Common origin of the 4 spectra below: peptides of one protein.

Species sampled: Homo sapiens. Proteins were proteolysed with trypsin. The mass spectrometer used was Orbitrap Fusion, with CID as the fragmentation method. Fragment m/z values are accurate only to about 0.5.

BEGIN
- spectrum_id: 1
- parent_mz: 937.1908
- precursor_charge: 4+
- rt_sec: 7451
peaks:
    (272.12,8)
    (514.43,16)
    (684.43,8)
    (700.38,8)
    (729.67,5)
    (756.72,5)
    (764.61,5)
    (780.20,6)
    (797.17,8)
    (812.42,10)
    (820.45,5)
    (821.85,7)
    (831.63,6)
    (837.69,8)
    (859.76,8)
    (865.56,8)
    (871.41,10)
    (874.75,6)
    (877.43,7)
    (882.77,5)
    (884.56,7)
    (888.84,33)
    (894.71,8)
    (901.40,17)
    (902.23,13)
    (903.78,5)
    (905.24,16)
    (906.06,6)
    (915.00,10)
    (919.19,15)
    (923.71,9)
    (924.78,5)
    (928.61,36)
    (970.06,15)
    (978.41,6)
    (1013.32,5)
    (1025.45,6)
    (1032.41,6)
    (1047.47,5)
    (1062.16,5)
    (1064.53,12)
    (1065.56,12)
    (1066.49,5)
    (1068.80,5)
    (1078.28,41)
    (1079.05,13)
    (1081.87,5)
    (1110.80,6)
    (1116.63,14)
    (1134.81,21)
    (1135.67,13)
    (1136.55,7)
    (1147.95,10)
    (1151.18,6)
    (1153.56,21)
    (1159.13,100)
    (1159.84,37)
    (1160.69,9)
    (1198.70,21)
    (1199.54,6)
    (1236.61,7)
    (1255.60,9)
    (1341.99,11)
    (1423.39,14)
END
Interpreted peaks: {"y2": 272.12, "y4": 514.43, "b4": 684.43, "y5": 700.38, "b12(2+)": 812.42, "y7-NH3": 884.56, "b6": 894.71, "y7": 901.40, "b15(2+)": 970.06, "y8-NH3": 1047.47, "y18(2+)": 1062.16, "y8": 1064.53, "b17(2+)": 1078.28, "b18(2+) or y29(3+)": 1134.81, "b19(2+)": 1198.70, "y10": 1236.61, "b20(2+)": 1255.60, "b22(2+)": 1341.99, "b23(2+)": 1423.39}
ID: [+229.1629]-DIPELPEREEGEGEESELQNTAYSNWNQPR [0.99]

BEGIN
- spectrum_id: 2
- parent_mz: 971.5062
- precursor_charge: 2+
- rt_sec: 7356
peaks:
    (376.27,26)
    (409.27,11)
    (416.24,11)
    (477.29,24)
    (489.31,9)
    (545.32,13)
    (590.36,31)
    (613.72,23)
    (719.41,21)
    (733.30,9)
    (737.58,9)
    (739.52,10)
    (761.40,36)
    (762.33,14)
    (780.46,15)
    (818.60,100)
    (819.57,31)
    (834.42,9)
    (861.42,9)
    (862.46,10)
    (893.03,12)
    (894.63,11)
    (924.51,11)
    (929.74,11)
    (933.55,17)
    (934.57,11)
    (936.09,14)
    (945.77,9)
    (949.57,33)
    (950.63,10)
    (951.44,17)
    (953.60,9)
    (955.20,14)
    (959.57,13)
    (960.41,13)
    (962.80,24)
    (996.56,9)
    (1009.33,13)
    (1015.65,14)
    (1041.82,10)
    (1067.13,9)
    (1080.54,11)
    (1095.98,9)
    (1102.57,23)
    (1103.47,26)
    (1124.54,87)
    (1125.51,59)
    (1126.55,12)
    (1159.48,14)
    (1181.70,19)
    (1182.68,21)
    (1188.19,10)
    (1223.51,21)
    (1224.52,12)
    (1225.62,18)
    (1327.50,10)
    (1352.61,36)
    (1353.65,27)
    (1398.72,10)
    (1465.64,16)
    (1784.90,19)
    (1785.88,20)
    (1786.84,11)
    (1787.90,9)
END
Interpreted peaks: {"y1": 376.27, "b2": 416.24, "y2": 477.29, "b3": 545.32, "y3": 590.36, "y4": 719.41, "a5": 733.30, "b5": 761.40, "b5 M+1": 762.33, "y5": 818.60, "y5 M+1": 819.57, "a6": 834.42, "b6": 862.46, "y6": 933.55, "y6 M+1": 934.57, "precursor-H2O(2+)": 962.80, "b7": 1009.33, "y7": 1080.54, "b8": 1124.54, "b8 M+1": 1125.51, "y8": 1181.70, "b9": 1223.51, "b9 M+1": 1224.52, "b10": 1352.61, "b10 M+1": 1353.65, "b11": 1465.64}
ID: [+229.1629]-GEESETFDVELTK[+229.1629] [0.99]

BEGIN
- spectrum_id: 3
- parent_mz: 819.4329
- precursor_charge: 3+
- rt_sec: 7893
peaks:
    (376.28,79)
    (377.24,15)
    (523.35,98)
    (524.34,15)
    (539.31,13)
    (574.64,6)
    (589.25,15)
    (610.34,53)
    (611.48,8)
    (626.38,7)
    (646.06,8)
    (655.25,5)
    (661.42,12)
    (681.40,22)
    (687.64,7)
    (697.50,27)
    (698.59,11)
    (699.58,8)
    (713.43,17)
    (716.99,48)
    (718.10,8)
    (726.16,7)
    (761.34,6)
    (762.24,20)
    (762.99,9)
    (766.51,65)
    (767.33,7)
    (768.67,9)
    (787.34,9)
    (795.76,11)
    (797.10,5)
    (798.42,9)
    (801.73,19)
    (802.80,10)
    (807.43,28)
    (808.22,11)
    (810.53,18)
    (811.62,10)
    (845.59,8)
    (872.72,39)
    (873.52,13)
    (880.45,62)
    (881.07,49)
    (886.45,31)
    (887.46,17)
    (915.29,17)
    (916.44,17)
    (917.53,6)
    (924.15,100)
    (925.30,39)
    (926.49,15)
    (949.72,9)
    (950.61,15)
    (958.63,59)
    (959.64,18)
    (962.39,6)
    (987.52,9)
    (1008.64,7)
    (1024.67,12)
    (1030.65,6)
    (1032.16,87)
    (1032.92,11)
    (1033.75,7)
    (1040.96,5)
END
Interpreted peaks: {"y1": 376.28, "y1 M+1": 377.24, "y2": 523.35, "y2 M+1": 524.34, "b3": 589.25, "y3": 610.34, "y3 M+1": 611.48, "b10(2+)": 646.06, "b11(2+)": 681.40, "y4": 697.50, "y4 M+1": 698.59, "b12(2+)": 716.99, "b13(2+)": 766.51, "b5": 787.34, "y5": 810.53, "y5 M+1": 811.62, "b15(2+)": 880.45, "b6": 886.45, "b6 M+1": 887.46, "b16(2+)": 924.15, "b17-H2O(2+)": 958.63, "b7": 987.52, "y7": 1024.67, "b18-H2O(2+)": 1032.16}
ID: [+229.1629]-ETEPTVTTSDAAVDLSSFK[+229.1629] [0.99]

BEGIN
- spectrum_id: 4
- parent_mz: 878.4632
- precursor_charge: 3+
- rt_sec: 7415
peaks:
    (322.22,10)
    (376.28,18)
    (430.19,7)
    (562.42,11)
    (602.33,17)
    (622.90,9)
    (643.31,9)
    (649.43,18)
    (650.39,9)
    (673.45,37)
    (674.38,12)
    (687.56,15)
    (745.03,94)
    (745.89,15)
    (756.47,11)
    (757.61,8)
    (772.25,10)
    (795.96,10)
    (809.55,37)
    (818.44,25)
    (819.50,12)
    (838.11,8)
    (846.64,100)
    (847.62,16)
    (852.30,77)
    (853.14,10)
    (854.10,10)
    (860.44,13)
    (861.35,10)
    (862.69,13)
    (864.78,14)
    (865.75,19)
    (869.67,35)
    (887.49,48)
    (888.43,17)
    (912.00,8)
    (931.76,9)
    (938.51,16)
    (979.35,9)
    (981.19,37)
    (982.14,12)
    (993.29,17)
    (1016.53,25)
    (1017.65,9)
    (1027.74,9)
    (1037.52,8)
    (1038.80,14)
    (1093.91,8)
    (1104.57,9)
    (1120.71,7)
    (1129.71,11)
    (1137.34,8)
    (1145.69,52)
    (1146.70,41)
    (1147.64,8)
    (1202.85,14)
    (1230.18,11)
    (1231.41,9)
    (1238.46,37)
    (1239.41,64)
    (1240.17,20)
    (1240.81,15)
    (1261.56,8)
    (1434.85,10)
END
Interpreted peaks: {"y1": 376.28, "b2": 430.19, "y2": 562.42, "b7(2+)": 622.90, "y3": 649.43, "y3 M+1": 650.39, "b4": 673.45, "b4 M+1": 674.38, "b8(2+)": 687.56, "b9(2+)": 745.03, "b10(2+)": 809.55, "y5": 869.67, "b6": 887.49, "b6 M+1": 888.43, "y11(2+)": 931.76, "y12(2+)": 981.19, "b13(2+)": 993.29, "y6": 1016.53, "y6 M+1": 1017.65, "b14-H2O(2+)": 1027.74, "y13(2+)": 1038.80, "b15-H2O(2+)": 1120.71, "b15(2+)": 1129.71, "y7": 1145.69, "y7 M+1": 1146.70}
ID: [+229.1629]-ISQDVDK[+229.1629]EDEFGYSWK[+229.1629] [0.99]

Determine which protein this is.
Multiple PDZ domain protein (MPDZ, O75970).